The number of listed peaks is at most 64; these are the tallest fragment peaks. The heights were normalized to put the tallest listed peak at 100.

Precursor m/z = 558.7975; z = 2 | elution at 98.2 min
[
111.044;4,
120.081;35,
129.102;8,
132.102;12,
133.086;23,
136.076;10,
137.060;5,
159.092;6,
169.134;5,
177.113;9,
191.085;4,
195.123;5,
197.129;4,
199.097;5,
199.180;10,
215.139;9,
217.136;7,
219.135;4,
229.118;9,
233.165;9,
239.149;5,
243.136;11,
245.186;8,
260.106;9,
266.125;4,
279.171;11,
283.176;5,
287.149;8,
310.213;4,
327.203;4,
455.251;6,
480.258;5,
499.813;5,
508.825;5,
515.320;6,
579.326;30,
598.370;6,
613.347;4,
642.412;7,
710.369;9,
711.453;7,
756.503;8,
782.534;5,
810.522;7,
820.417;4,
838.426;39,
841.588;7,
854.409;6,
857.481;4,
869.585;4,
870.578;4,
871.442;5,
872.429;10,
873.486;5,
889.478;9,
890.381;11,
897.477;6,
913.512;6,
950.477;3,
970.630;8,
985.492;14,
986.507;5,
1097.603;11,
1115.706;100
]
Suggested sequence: HQTIVMQFI
Probability correct: 0.99
Modifications: none | Formula: C51H81N13O13S | Theoretical neutral mass: 1115.5798 Da | Error: +0.6 ppm | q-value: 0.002 | Source protein: Hsp90 co-chaperone Cdc37 (CDC37, Q16543) | Precursor neutral mass: 1115.580 Da
Fragment assignments:
[
111.044;4 [?],
120.081;35 [immonium F],
129.102;8 [?],
132.102;12 [y1],
133.086;23 [?],
136.076;10 [?],
137.060;5 [?],
159.092;6 [?],
169.134;5 [?],
177.113;9 [?],
191.085;4 [?],
195.123;5 [?],
197.129;4 [?],
199.097;5 [?],
199.180;10 [?],
215.139;9 [?],
217.136;7 [?],
219.135;4 [?],
229.118;9 [?],
233.165;9 [?],
239.149;5 [?],
243.136;11 [?],
245.186;8 [?],
260.106;9 [?],
266.125;4 [b2],
279.171;11 [y2],
283.176;5 [?],
287.149;8 [?],
310.213;4 [?],
327.203;4 [?],
455.251;6 [?],
480.258;5 [b4],
499.813;5 [?],
508.825;5 [?],
515.320;6 [?],
579.326;30 [b5],
598.370;6 [?],
613.347;4 [?],
642.412;7 [?],
710.369;9 [b6],
711.453;7 [?],
756.503;8 [?],
782.534;5 [?],
810.522;7 [?],
820.417;4 [b7-H2O],
838.426;39 [b7],
841.588;7 [?],
854.409;6 [?],
857.481;4 [?],
869.585;4 [?],
870.578;4 [?],
871.442;5 [?],
872.429;10 [?],
873.486;5 [?],
889.478;9 [?],
890.381;11 [?],
897.477;6 [?],
913.512;6 [?],
950.477;3 [?],
970.630;8 [?],
985.492;14 [b8],
986.507;5 [?],
1097.603;11 [?],
1115.706;100 [?]
]

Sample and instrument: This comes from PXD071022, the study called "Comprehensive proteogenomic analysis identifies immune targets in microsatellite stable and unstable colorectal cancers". Organism(s): Homo sapiens. The sample: material: primary tumor tissue (colon); clinical group: colorectal adenocarcinoma; extract: HLA class I peptides (W6/32 immunoprecipitation). Keep in mind that nobody digested this sample with a protease before measuring it. Instrument | Orbitrap Ascend.